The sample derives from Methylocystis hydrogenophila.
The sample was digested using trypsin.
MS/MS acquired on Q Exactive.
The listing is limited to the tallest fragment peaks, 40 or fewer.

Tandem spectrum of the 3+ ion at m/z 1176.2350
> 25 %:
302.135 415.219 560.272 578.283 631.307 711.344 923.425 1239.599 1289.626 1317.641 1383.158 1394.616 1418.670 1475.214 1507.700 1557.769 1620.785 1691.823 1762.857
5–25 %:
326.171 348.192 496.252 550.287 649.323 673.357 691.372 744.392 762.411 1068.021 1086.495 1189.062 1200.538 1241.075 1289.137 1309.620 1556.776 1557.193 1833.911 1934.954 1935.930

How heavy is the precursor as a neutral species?
Subtract 1.00728 from the m/z and multiply the result by 3: 3525.683 Da.

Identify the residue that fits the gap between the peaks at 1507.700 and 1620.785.
Measured gap 113.085 versus residue mass 113.084: a match to leucine or isoleucine (L/I).

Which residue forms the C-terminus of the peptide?
Lysine (K)

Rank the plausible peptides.
LTEAYLAMGVTNEAQTAAAILGHNYPDSQWYK (confident, 99%)

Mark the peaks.
302.135 = int. TEA | 326.171 = b3-H2O | 348.192 = int. AYL | 415.219 = b4 | 496.252 = y3 | 550.287 = a5 | 560.272 = b5-H2O | 578.283 = b5 | 673.357 = b6-H2O | 691.372 = b6 | 711.344 = y5 | 744.392 = b7-H2O | 762.411 = b7 | 923.425 = y7 | 1086.495 = y8 | 1189.062 = y21++ | 1200.538 = y9 | 1239.599 = y22++ | 1289.137 = y23++ | 1317.641 = y24++ | 1383.158 = y25++ | 1394.616 = y11 | 1418.670 = y26++ | 1475.214 = y27++ | 1507.700 = y12 | 1556.776 = y28++ | 1620.785 = y13 | 1691.823 = y14 | 1762.857 = y15 | 1833.911 = y16 | 1934.954 = y17

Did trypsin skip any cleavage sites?
No missed sites.